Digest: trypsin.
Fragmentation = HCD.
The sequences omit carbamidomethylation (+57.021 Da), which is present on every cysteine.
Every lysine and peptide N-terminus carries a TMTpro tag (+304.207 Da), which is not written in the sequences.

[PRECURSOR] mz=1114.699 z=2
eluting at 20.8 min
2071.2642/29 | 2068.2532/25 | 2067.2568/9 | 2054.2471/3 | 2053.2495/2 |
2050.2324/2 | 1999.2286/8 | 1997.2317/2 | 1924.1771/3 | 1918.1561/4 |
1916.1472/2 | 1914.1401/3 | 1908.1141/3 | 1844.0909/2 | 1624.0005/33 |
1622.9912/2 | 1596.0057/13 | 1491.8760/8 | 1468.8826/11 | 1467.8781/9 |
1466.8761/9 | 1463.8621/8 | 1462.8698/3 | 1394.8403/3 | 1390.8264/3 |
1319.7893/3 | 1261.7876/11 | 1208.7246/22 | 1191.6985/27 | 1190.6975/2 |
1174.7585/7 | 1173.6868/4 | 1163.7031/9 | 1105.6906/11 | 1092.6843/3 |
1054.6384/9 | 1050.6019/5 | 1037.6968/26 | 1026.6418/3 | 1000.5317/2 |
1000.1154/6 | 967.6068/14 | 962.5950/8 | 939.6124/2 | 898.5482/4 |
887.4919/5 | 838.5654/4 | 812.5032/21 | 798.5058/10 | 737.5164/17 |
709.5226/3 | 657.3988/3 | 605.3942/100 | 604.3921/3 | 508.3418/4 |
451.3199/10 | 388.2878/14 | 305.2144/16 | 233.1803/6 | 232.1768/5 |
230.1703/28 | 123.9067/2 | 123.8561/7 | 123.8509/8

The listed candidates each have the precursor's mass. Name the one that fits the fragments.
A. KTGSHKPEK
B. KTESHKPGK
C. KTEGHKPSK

KTESHKPGK, labeled B. b and y ions matched in the spectrum: 5 for A, 15 for B and 7 for C.

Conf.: 0.99
Fragment matches: 451.3199: y1, 508.3418: y2, 605.3942: y3, 1037.6968: y4, 1174.7585: y5, 1261.7876: y6, 1390.8264: y7, 1491.8760: y8, 737.5164: b1, 838.5654: b2, 967.6068: b3, 1054.6384: b4, 1191.6985: b5, 1624.0005: b6, 812.5032: b6^2, 1173.6868: b5-18, 709.5226: a1, 939.6124: a3, 1026.6418: a4, 1163.7031: a5, 1596.0057: a6, 1105.6906: precursor-18^2, 657.3988: internal SHK, 305.2144: whole tag